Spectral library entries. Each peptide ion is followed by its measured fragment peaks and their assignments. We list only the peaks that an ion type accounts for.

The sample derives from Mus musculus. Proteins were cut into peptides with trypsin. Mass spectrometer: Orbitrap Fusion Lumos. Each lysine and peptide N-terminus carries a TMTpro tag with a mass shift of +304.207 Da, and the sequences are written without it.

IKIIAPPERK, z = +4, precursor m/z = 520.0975
* 304.21 = 29 y2++
* 305.21 = 100 whole tag
* 418.30 = 51 b1
* 451.32 = 77 y1
* 465.79 = 16 y5++
* 501.31 = 15 y6++
* 816.49 = 23 y4-NH3
* 850.60 = 39 b2
* 913.54 = 60 y5-NH3
* 930.57 = 56 y5
* 963.68 = 75 b3
* 1001.60 = 27 y6
* 1076.77 = 55 b4
* 1114.69 = 17 y7
* 1147.80 = 86 b5
* 1227.77 = 19 y8
* 1660.07 = 19 y9
P(correct): 0.99

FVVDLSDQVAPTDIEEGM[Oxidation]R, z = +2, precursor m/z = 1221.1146
* 158.09 = 5 y1-NH3
* 175.12 = 15 y1
* 258.15 = 4 y2-CH4SO
* 305.21 = 22 whole tag
* 314.13 = 8 int. PTD
* 315.18 = 30 y3-CH4SO
* 379.17 = 10 y3
* 424.29 = 36 a1
* 444.22 = 22 y4-CH4SO
* 452.28 = 100 b1
* 508.22 = 8 y4
* 523.35 = 17 a2
* 551.35 = 82 b2
* 573.26 = 11 y5-CH4SO
* 622.42 = 4 a3
* 650.42 = 46 b3
* 685.30 = 5 int. PTDIEE
* 686.34 = 89 y6-CH4SO
* 750.34 = 19 y6
* 765.44 = 100 b4
* 801.37 = 6 y7-CH4SO
* 878.53 = 27 b5
* 965.56 = 13 b6
* 999.47 = 64 y9-CH4SO
* 1063.47 = 19 y9
* 1070.51 = 46 y10-CH4SO
* 1080.59 = 50 b7
* 1134.51 = 8 y10
* 1169.58 = 16 y11-CH4SO
* 1208.65 = 35 b8
* 1233.58 = 4 y11
* 1297.63 = 56 y12-CH4SO
* 1307.72 = 31 b9
* 1344.61 = 6 y12-NH3
* 1378.75 = 26 b10
* 1412.66 = 11 y13-CH4SO
* 1499.69 = 31 y14-CH4SO
* 1563.69 = 5 y14
* 1612.78 = 50 y15-CH4SO
* 1676.78 = 5 y15
* 1691.88 = 7 b13
* 1727.80 = 26 y16-CH4SO
* 1791.80 = 5 y16
* 1826.87 = 18 y17-CH4SO
* 1890.86 = 4 y17
* 1925.94 = 8 y18-CH4SO
P(correct): 0.99

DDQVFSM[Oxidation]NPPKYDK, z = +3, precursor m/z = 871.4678
* 120.08 = 12 immonium F
* 305.21 = 41 whole tag
* 420.24 = 16 b1
* 451.32 = 62 y1
* 535.27 = 40 b2
* 629.88 = 12 y5++
* 635.33 = 14 a3
* 663.33 = 53 b3
* 669.40 = 13 y6-H2O++
* 729.41 = 22 y3
* 734.40 = 11 a4
* 762.39 = 60 b4
* 881.47 = 18 a5
* 905.51 = 11 int. PPKYD
* 909.46 = 21 b5
* 996.49 = 22 b6
* 1193.58 = 26 b8-CH4SO
* 1257.58 = 14 b8
* 1258.76 = 13 y5
* 1355.82 = 100 y6
P(correct): 0.99

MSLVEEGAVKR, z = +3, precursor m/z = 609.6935
* 175.12 = 79 y1
* 305.21 = 46 whole tag
* 316.11 = 10 int. EEG
* 408.26 = 21 a1
* 436.25 = 44 b1
* 523.29 = 37 b2
* 590.39 = 23 y2-NH3
* 618.36 = 11 b3-H2O
* 636.37 = 64 b3
* 689.46 = 13 y3-NH3
* 735.44 = 47 b4
* 817.52 = 11 y5-NH3
* 834.55 = 100 y5
* 864.48 = 41 b5
* 963.59 = 75 y6
* 993.52 = 30 b6
* 1050.55 = 13 b7
* 1092.63 = 36 y7
* 1191.70 = 30 y8
* 1304.78 = 12 y9
* 1391.82 = 45 y10
P(correct): 0.99

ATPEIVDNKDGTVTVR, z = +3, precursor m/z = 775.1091
* 158.09 = 8 y1-NH3
* 175.12 = 40 y1
* 257.16 = 9 y2-NH3
* 305.21 = 39 whole tag
* 348.26 = 16 a1
* 376.25 = 48 b1
* 477.30 = 48 b2
* 632.37 = 100 y6
* 662.38 = 12 int. DNK
* 703.39 = 21 b4
* 747.40 = 9 y7
* 816.48 = 11 b5
* 837.46 = 12 b10-H2O++
* 924.01 = 7 y14++
* 1030.57 = 18 b7
* 1293.74 = 34 y9
* 1408.78 = 9 y10
* 1507.83 = 10 y11
* 1949.07 = 11 b13
P(correct): 0.99

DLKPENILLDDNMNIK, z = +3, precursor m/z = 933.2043
* 305.21 = 54 whole tag
* 341.15 = 10 int. PEN
* 420.24 = 53 b1
* 451.32 = 100 y1
* 483.32 = 38 b3++
* 531.84 = 10 b4++
* 533.32 = 17 b2
* 564.40 = 36 y2
* 596.37 = 17 b5++
* 678.45 = 37 y3
* 880.53 = 20 b10++
* 923.53 = 28 y5
* 937.63 = 11 a3
* 965.63 = 42 b3
* 1038.56 = 30 y6
* 1109.09 = 9 b14-NH3++
* 1136.56 = 11 y7-NH3
* 1153.58 = 37 y7
* 1266.67 = 28 y8
* 1305.77 = 70 b6
* 1379.76 = 16 y9
* 1390.85 = 25 a7
* 1418.85 = 67 b7
* 1531.93 = 49 b8
* 1645.02 = 18 b9
* 1832.99 = 13 y13
* 1875.07 = 15 b11
* 1989.11 = 17 b12
P(correct): 0.99